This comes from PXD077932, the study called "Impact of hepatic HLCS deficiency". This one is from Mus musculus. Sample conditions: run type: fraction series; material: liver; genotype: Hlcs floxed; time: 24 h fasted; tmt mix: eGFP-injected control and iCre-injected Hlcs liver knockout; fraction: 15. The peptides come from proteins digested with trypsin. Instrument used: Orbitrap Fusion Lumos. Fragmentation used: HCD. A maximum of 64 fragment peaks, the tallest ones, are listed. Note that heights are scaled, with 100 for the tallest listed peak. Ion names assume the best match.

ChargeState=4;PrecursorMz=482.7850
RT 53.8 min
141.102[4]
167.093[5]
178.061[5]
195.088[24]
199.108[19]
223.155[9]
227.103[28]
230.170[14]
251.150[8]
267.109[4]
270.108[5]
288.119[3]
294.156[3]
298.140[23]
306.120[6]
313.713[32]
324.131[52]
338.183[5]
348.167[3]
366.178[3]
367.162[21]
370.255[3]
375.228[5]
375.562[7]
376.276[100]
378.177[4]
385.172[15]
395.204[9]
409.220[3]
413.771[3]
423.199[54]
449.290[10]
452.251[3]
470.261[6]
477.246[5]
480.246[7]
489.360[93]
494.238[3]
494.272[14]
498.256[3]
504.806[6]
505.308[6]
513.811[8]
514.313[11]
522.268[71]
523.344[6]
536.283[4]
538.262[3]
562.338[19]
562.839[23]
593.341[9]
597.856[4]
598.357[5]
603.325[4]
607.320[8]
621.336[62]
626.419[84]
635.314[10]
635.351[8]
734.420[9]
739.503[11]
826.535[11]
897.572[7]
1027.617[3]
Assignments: y1 = 376.276, y2 = 489.360, y3 = 626.419, b5 = 522.268, b6 = 621.336, b4 = 423.199, b3 = 324.131, y3^2+ = 313.713, internal PE = 227.103, b2 = 195.088, internal APE = 298.140, y8^2+ isotope = 562.839, y8^2+ = 562.338, internal PE-28 = 199.108, internal PEAS = 385.172, a5 = 494.272, intact tag = 230.170, y4 = 739.503, y5 = 826.535, y6^2+ = 449.290, internal PEASIH = 635.314, a6 = 593.341, internal IH-28 = 223.155, a4 = 395.204, b7 = 734.420, internal IH = 251.150, y7^2+ = 513.811, y6 = 897.572, y7-18^2+ isotope = 505.308, b3-18 = 306.120, y7-18^2+ = 504.806, y9^2+ isotope = 598.357, a2 = 167.093, y8^3+ = 375.228, internal SIH = 338.183, internal EAS-18 = 270.108, internal HE = 267.109, b6-18 = 603.325, y9^2+ = 597.856, internal HEV = 366.178, internal PEASI = 498.256, internal ASIH = 409.220, y5^2+ = 413.771, internal EAS = 288.119, internal HEV-18 = 348.167, y4^2+ = 370.255
ID: GHEVVVIAPEASIHIK[TMT6plex]
ID confidence: high
Modifications: a TMT 6/10/11-plex tag on K16; Formula: C85[13C]4H147N22[15N]O24; Matched intensity: 89%; Bonds covered: 14 of 15; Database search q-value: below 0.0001; Order not shown by the fragments: G1-H2